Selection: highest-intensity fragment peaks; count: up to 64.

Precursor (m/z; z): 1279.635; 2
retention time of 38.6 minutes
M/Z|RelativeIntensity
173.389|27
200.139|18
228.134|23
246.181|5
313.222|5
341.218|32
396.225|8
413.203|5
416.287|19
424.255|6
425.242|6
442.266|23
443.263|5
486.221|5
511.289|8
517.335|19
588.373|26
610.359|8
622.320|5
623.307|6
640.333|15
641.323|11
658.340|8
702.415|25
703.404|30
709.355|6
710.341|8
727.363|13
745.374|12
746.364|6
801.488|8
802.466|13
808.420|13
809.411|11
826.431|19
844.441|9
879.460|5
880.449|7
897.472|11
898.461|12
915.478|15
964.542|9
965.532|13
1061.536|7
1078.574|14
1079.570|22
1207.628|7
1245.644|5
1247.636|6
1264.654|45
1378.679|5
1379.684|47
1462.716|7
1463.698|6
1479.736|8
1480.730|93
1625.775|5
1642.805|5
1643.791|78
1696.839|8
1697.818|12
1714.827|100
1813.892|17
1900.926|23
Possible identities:
1) NLLTSESVAYTN[+0.9840]GQNYVN[+0.9840]ATGLVK 80%
2) NLLTSESVAYTN[+0.9840]GQN[+0.9840]YVNATGLVK 10%
Taxon: Ferrimicrobium acidiphilum | Observed mass: 2557.255 Da
Peak identities (top candidate): 246.181 y2 +VK; 416.287 y4 +GL; 517.335 y5 +T; 588.373 y6 +A; 703.404 y7 +N[+0.9840]; 802.466 y8 +V; 965.532 y9 +Y; 1079.570 y10 +N; 1207.628 y11 +Q; 1264.654 y12 +G; 1379.684 y13 +N[+0.9840]; 1480.730 y14 +T; 1643.791 y15 +Y; 1714.827 y16 +A; 1813.892 y17 +V; 1900.926 y18 +S; 228.134 b2 +NL; 341.218 b3 +L; 442.266 b4 +T; 658.340 b6 +SE; 745.374 b7 +S; 844.441 b8 +V; 915.478 b9 +A; 1247.636 y12-17; 1462.716 y14-18; 1463.698 y14-17; 1625.775 y15-18; 424.255 b4-18; 425.242 b4-17; 511.289 b5-18; 640.333 b6-18; 727.363 b7-18; 826.431 b8-18; 897.472 b9-18; 200.139 a2; 313.222 a3

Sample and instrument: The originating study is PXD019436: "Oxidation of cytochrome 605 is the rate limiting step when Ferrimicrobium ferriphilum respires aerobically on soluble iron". Origin (species): Ferrimicrobium acidiphilum DSM 19497. Recorded for this sample: run type: fraction series; strain: DSM 19497; material: cells; fraction: basic reverse phase fraction 10. For digestion, trypsin was used. Mass spectrometer: Orbitrap Fusion. Fragmentation method: HCD.